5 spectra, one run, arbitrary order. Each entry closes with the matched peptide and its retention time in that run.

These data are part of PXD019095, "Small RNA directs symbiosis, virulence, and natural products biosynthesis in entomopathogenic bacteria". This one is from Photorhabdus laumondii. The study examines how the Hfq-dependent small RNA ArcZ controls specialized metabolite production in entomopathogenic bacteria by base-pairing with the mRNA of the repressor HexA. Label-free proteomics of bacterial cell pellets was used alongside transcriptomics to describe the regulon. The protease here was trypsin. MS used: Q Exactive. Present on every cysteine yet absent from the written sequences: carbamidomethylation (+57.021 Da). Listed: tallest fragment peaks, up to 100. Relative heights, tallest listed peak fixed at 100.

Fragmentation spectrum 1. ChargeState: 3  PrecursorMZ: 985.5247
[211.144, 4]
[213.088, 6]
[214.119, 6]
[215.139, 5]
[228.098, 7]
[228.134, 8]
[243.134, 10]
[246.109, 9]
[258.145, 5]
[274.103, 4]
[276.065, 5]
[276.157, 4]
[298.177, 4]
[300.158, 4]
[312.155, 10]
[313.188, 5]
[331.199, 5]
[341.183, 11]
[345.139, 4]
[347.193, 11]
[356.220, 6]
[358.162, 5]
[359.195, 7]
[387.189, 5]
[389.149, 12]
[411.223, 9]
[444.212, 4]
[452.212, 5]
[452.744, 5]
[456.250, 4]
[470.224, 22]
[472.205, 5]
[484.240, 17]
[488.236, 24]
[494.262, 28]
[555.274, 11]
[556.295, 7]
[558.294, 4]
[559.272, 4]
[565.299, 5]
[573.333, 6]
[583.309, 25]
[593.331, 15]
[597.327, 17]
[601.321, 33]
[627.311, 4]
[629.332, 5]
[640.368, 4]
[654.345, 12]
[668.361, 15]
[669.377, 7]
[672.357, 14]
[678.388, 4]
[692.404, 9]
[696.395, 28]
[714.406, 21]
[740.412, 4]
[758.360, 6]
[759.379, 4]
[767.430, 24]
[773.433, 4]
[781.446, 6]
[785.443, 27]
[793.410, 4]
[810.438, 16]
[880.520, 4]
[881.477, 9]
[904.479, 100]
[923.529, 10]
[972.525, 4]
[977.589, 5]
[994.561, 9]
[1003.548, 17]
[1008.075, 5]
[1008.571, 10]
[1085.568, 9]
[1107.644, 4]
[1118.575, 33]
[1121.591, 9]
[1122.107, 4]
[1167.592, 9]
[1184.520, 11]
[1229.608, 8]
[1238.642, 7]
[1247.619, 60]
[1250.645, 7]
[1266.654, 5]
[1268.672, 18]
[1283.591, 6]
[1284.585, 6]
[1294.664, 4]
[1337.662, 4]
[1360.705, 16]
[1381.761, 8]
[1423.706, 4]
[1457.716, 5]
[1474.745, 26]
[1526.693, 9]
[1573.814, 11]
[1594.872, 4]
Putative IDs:
1. SGTIEIIAPLSGEIVNIEDVPDVVFAEK, 99%
Annotated peaks: 211.14 is internal PL | 213.09 is internal PD | 214.12 is internal VN | 215.14 is internal TI | 228.10 is b3-H2O | 228.13 is internal NI | 243.13 is internal IE | 246.11 is b3 | 258.15 is y2-H2O | 274.10 is internal SGE | 276.16 is y2 | 298.18 is internal PLS | 300.16 is internal GEI | 312.16 is internal DVP | 331.20 is a4 | 341.18 is b4-H2O | 347.19 is y3 | 356.22 is internal IEI | 358.16 is internal IED | 359.20 is b4 | 387.19 is internal LSGE | 411.22 is internal VPDV | 452.74 is y8^2+ | 456.25 is internal EIVN | 470.22 is b5-H2O | 472.21 is internal NIED | 484.24 is internal PLSGE | 488.24 is b5 | 494.26 is y4 | 558.29 is internal PDVVF | 573.33 is a6 | 583.31 is b6-H2O | 593.33 is y5 | 597.33 is internal PLSGEI | 601.32 is b6 | 629.33 is internal PDVVFA | 692.40 is y6 | 696.40 is b7-H2O | 714.41 is b7 | 767.43 is b8-H2O | 785.44 is b8 | 904.48 is y8 | 1003.55 is y9 | 1085.57 is y20^2+ | 1118.58 is y10 | 1229.61 is y11-H2O | 1247.62 is y11 | 1268.67 is b13 | 1360.71 is y12 | 1381.76 is b14 | 1457.72 is y13-NH3 | 1474.75 is y13 | 1573.81 is y14 | 1594.87 is b16
RT: 80.5 min

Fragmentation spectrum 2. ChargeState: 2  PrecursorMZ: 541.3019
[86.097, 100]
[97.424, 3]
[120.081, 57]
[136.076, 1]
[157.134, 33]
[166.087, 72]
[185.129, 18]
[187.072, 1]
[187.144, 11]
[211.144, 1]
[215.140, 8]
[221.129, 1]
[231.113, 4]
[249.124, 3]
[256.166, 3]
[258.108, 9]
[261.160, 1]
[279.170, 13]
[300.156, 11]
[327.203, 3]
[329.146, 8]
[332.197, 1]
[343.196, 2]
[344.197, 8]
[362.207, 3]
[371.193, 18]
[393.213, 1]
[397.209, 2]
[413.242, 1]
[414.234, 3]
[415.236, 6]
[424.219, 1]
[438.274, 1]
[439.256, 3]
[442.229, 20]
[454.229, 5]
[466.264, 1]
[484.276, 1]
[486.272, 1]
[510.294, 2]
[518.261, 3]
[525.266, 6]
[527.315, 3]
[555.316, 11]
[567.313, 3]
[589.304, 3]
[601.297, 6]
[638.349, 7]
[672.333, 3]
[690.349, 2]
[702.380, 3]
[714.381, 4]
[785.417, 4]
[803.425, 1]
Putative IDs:
1. ALDAALFTIF, 99%
Annotated peaks: 86.10 is immonium L/I | 120.08 is immonium F | 157.13 is a2 | 166.09 is y1 | 185.13 is b2 | 187.07 is internal DA | 187.14 is internal TI-CO | 215.14 is internal TI | 221.13 is internal FT-CO | 231.11 is internal FT-H2O | 249.12 is internal FT | 256.17 is internal AAL | 258.11 is internal DAA | 261.16 is y2-H2O | 279.17 is y2 | 300.16 is b3 | 332.20 is internal ALF | 343.20 is a4 | 362.21 is y3-H2O | 371.19 is b4 | 414.23 is a5 | 424.22 is b5-H2O | 442.23 is b5 | 527.32 is a6 | 555.32 is b6 | 702.38 is b7 | 785.42 is b8-H2O | 803.43 is b8
RT: 82.8 min

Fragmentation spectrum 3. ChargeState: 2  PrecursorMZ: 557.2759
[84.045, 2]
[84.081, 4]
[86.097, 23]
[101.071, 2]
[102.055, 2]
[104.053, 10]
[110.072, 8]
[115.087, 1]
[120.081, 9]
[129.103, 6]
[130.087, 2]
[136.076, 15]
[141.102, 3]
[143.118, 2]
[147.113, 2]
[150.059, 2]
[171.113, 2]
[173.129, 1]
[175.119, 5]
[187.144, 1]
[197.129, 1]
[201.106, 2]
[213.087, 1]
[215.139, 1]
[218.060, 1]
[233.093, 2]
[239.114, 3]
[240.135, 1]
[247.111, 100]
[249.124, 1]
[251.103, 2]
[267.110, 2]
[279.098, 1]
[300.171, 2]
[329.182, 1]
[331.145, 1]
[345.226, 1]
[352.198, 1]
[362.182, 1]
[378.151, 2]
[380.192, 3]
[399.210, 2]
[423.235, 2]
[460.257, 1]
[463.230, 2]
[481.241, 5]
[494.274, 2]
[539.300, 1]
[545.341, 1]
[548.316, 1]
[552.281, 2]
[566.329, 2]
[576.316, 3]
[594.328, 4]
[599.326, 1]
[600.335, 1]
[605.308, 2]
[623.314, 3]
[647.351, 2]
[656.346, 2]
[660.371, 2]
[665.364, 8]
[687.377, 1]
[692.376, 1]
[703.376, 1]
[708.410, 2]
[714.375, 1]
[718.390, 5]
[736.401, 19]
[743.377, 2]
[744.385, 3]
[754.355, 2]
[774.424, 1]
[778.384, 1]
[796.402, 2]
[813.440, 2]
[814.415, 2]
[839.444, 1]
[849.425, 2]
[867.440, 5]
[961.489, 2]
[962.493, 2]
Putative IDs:
1. LEHTLAAMPM, 99%
Annotated peaks: 84.05 is immonium E-H2O | 86.10 is immonium L/I | 102.06 is immonium E | 104.05 is immonium M | 110.07 is immonium H | 150.06 is y1 | 215.14 is a2 | 239.11 is internal HT | 247.11 is y2 | 267.11 is internal EH | 352.20 is a3 | 362.18 is b3-H2O | 378.15 is y3 | 380.19 is b3 | 423.24 is internal HTLA | 463.23 is b4-H2O | 481.24 is b4 | 566.33 is a5 | 576.32 is b5-H2O | 594.33 is b5 | 647.35 is b6-H2O | 665.36 is b6 | 708.41 is a7 | 718.39 is b7-H2O | 736.40 is b7 | 839.44 is a8 | 849.43 is b8-H2O | 867.44 is b8
RT: 39.9 min

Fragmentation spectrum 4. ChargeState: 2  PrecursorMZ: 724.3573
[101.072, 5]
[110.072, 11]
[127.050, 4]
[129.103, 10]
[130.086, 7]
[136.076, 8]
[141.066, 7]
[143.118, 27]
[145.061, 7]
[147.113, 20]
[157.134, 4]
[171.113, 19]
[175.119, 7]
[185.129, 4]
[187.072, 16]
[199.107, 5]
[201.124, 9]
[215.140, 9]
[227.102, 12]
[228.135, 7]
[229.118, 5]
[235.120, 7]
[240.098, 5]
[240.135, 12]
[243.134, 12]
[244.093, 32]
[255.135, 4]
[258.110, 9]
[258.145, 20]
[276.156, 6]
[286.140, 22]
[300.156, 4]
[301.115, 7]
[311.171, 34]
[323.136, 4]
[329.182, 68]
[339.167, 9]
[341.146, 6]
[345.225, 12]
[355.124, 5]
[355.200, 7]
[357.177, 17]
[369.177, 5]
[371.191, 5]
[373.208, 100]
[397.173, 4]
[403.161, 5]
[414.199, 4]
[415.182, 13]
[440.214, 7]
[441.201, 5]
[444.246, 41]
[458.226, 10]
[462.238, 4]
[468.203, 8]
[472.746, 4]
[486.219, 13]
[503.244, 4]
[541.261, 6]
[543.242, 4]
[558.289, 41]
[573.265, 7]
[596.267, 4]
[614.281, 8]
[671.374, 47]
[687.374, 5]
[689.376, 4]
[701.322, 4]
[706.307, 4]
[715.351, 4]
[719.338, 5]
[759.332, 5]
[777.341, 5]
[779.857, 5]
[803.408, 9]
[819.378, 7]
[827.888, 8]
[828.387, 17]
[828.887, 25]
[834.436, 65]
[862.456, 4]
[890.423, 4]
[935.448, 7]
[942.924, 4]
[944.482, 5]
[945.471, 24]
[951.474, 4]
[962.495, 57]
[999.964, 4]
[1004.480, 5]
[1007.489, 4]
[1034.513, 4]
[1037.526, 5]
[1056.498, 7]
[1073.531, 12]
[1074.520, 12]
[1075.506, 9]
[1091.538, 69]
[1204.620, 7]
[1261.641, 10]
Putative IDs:
1. AN[+0.9840]GLEQYLNAPEK, 98%
Annotated peaks: 101.07 is immonium Q | 129.10 is y1-H2O | 130.09 is y1-NH3 | 136.08 is immonium Y | 143.12 is internal GL-CO | 147.11 is y1 | 171.11 is internal GL | 187.07 is b2 | 199.11 is internal PE-CO | 215.14 is internal LE-CO | 227.10 is internal PE | 228.14 is internal LN | 240.10 is internal EQ-H2O | 243.13 is internal LE | 244.09 is b3 | 258.11 is internal EQ | 258.15 is y2-H2O | 276.16 is y2 | 286.14 is internal N[+0.9840]GL | 300.16 is internal GLE | 329.18 is a4 | 339.17 is b4-H2O | 355.20 is y3-H2O | 357.18 is b4 | 371.19 is internal LEQ | 373.21 is y3 | 415.18 is internal N[+0.9840]GLE | 444.25 is y4 | 458.23 is a5 | 462.24 is internal YLNA | 472.75 is y8-H2O^2+ | 486.22 is b5 | 541.26 is y5-NH3 | 558.29 is y5 | 596.27 is b6-H2O | 614.28 is b6 | 671.37 is y6 | 715.35 is parent-H2O^2+ | 759.33 is b7-H2O | 777.34 is b7 | 834.44 is y7 | 890.42 is b8 | 944.48 is y8-H2O | 945.47 is y8-NH3 | 962.50 is y8 | 1073.53 is y9-H2O | 1074.52 is y9-NH3 | 1075.51 is b10 | 1091.54 is y9 | 1204.62 is y10 | 1261.64 is y11
RT: 41.5 min

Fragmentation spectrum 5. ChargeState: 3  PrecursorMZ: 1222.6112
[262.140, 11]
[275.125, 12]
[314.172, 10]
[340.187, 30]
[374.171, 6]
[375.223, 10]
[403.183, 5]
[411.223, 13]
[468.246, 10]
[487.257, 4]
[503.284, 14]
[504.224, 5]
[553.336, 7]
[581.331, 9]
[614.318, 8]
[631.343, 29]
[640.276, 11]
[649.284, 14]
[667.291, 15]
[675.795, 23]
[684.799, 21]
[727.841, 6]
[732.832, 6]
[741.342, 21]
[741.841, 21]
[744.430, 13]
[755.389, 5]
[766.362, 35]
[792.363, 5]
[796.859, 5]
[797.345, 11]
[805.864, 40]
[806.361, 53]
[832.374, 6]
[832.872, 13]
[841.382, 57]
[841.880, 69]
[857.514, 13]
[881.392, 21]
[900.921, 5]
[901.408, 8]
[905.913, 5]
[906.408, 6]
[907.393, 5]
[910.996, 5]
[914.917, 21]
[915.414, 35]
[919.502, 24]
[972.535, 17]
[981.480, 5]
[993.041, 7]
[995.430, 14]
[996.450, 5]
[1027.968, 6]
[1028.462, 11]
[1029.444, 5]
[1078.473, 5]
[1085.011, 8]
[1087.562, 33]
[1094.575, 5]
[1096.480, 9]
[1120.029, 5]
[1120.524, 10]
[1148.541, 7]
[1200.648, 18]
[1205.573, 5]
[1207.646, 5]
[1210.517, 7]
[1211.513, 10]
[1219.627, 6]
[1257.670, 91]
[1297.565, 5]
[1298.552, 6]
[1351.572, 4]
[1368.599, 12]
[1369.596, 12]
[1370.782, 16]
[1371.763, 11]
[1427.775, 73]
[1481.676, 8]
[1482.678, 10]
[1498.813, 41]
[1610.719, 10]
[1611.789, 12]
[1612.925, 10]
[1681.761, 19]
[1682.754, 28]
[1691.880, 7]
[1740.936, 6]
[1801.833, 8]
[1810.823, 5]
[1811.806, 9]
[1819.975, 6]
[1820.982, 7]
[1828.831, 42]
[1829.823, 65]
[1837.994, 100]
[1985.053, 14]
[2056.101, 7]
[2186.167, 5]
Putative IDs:
1. HHQTYVN[+0.9840]NTNSALEAFPELAGLGIDDLIQQLDK, 90%
2. HHQTYVNN[+0.9840]TNSALEAFPELAGLGIDDLIQQLDK, 10%
Annotated peaks for the first candidate: 262.14 is y2 | 275.13 is b2 | 314.17 is internal ALE | 340.19 is internal PEL | 374.17 is internal FPE | 375.22 is y3 | 403.18 is b3 | 411.22 is internal PELA | 468.25 is internal PELAG | 487.26 is internal FPEL | 503.28 is y4 | 504.22 is b4 | 581.33 is internal PELAGL | 614.32 is y5-NH3 | 631.34 is y5 | 640.28 is b11-H2O^2+ | 649.28 is b11^2+ | 667.29 is b5 | 675.80 is b12-H2O^2+ | 684.80 is b12^2+ | 732.83 is b13-NH3^2+ | 741.34 is b13^2+ | 741.84 is b13^2+ isotope | 744.43 is y6 | 766.36 is b6 | 796.86 is b14-H2O^2+ | 797.35 is b14-NH3^2+ | 805.86 is b14^2+ | 806.36 is b14^2+ isotope | 832.37 is b15-H2O^2+ | 832.87 is b15-NH3^2+ | 841.38 is b15^2+ | 841.88 is b15^2+ isotope | 857.51 is y7 | 881.39 is b7 | 905.91 is b16-H2O^2+ | 906.41 is b16-NH3^2+ | 911.00 is y17-NH3^2+ | 914.92 is b16^2+ | 915.41 is b16^2+ isotope | 919.50 is y17^2+ | 972.54 is y8 | 993.04 is y18^2+ | 995.43 is b8 | 996.45 is b8 isotope | 1027.97 is b18^2+ | 1028.46 is b18^2+ isotope | 1078.47 is b9-H2O | 1087.56 is y9 | 1096.48 is b9 | 1120.03 is b20^2+ | 1120.52 is b20^2+ isotope | 1148.54 is b21^2+ | 1200.65 is y10 | 1210.52 is b10 | 1211.51 is b10 isotope | 1219.63 is y23-H2O^2+ | 1257.67 is y11 | 1297.57 is b11 | 1298.55 is b11 isotope | 1351.57 is b12-NH3 | 1368.60 is b12 | 1369.60 is b12 isotope | 1427.78 is y13 | 1481.68 is b13 | 1482.68 is b13 isotope | 1498.81 is y14 | 1610.72 is b14 | 1681.76 is b15 | 1682.75 is b15 isotope | 1740.94 is y16 | 1810.82 is b16-H2O | 1811.81 is b16-NH3 | 1819.98 is y17-H2O | 1820.98 is y17-NH3 | 1828.83 is b16 | 1829.82 is b16 isotope | 1837.99 is y17 | 1985.05 is y18 | 2056.10 is y19
RT: 83.6 min